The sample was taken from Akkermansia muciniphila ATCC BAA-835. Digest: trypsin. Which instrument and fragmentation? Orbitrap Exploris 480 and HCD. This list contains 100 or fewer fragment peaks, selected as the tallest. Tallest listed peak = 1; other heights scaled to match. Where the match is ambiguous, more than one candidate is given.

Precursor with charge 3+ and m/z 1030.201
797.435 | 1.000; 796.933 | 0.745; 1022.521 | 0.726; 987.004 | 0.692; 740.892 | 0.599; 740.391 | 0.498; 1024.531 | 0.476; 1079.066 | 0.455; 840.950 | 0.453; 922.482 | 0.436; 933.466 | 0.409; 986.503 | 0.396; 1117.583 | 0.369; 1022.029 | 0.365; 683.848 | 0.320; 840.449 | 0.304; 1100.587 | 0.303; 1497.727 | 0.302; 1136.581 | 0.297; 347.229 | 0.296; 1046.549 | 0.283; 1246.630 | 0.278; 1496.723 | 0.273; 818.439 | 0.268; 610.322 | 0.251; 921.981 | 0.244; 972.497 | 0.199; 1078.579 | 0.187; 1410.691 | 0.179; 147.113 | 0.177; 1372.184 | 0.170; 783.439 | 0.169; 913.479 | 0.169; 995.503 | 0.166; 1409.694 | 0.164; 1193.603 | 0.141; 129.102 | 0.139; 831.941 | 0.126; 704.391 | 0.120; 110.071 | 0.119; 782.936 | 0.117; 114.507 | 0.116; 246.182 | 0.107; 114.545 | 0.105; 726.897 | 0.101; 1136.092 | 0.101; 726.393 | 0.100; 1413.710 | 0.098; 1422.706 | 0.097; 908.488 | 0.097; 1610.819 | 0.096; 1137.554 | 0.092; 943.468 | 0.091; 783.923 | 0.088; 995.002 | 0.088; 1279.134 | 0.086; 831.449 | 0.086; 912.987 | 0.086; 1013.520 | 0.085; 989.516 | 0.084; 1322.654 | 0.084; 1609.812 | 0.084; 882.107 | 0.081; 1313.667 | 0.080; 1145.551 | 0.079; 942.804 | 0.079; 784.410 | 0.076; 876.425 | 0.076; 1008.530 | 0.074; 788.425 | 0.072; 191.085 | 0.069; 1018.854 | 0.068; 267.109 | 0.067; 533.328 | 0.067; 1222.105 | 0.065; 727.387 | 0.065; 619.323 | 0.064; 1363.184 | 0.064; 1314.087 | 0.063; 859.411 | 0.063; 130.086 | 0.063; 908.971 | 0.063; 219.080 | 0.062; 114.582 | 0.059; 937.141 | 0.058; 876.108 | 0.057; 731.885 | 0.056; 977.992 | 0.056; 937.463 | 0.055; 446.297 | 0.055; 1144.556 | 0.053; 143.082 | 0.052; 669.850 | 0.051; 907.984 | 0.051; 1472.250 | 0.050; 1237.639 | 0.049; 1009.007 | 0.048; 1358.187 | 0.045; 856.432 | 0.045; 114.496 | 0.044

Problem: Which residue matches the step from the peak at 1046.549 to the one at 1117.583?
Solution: For a gap of 71.034, the match is alanine (A), with residue mass 71.037.

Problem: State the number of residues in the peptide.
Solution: It contains 28 residues.

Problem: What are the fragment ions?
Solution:
* 147.11 = y1+
* 246.18 = y2+
* 347.23 = y3+
* 446.30 = y4+
* 533.33 = y5+
* 704.39 = y7+
* 818.44 = y8+
* 933.47 = y9+
* 1046.55 = y10+
* 1117.58 = y11+
* 1246.63 = y12+
* 1409.69 = y13+
* 1496.72 = y14+
* 1609.81 = y15+
* 995.00 = y18++
* 219.08 = b2+
* 859.41 = b8+
* 972.50 = b9+
* 1100.59 = b10+
* 1237.64 = b11+
* 619.32 = b11++
* 683.85 = b12++
* 740.39 = b13++
* 796.93 = b14++
* 840.45 = b15++
* 921.98 = b16++
* 986.50 = b17++
* 1022.03 = b18++
* 129.10 = y1-H2O+
* 130.09 = y1-NH3+
* 610.32 = b11-H2O++
* 731.89 = b13-NH3++
* 788.43 = b14-NH3++
* 831.45 = b15-H2O++
* 831.94 = b15-NH3++
* 977.99 = b17-NH3++
* 191.09 = a2+
* 1024.53 = parent-NH3+++
* 267.11 = HE internal
* 110.07 = Imm-H
* 740.89 = b13++ iso1
* 797.44 = b14++ iso1
* 840.95 = b15++ iso1
* 922.48 = b16++ iso1
* 987.00 = b17++ iso1
* 995.50 = y18++ iso1
* 1410.69 = y13+ iso1
* 1497.73 = y14+ iso1
* 1610.82 = y15+ iso1

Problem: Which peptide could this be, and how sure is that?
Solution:
1. SMANGLRELKHELLSYEAIDNGNSVTVK, 99%

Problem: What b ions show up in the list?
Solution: b2, b8, b9, b10, b11, b12, b13, b14, b15, b16, b17 and b18.

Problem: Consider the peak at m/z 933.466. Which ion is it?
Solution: The ion observed at m/z 933.466 is y9+. It represents the last 9 residues (DNGNSVTVK), charge 1+.